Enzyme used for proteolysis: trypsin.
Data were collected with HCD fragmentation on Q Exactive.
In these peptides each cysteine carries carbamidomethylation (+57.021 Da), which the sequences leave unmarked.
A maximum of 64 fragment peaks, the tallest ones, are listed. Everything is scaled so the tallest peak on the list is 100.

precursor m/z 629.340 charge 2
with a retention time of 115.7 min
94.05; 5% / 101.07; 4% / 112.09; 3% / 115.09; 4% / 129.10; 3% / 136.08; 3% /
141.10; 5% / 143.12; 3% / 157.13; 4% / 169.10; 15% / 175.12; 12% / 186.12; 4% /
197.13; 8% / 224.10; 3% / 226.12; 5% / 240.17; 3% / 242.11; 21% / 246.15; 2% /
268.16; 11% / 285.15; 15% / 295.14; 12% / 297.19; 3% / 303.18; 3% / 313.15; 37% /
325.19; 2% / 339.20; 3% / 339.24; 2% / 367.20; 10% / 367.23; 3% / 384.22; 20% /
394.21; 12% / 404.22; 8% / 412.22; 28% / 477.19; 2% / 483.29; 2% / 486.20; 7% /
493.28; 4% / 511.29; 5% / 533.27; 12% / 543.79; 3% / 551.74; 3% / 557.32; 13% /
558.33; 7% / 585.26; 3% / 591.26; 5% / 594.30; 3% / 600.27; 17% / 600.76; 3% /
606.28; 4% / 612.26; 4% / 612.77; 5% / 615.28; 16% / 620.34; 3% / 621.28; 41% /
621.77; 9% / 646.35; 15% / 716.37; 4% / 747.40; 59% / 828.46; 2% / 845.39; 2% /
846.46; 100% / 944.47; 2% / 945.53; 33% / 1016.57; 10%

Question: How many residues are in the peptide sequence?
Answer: It has 12 residues.

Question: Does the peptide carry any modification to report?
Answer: None.

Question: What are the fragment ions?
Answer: 101.07 immonium Q, 112.09 immonium R-NH3, 141.10 internal PA-CO, 169.10 internal PA, 175.12 y1, 224.10 b3-H2O, 226.12 internal GPA, 242.11 b3, 268.16 internal PAV, 285.15 a4, 295.14 b4-H2O, 303.18 y2, 313.15 b4, 325.19 internal GPAV, 367.23 internal PAVV, 384.22 a5, 394.21 b5-H2O, 404.22 y3, 412.22 b5, 483.29 a6, 493.28 b6-H2O, 511.29 b6, 533.27 y4, 557.32 y10++, 620.34 precursor-H2O++, 646.35 y5, 747.40 y6, 828.46 y7-H2O, 846.46 y7, 945.53 y8, 1016.57 y9

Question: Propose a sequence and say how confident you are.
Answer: SGPAVVTIETQR
Probability correct: 99%

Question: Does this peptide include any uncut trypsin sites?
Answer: None.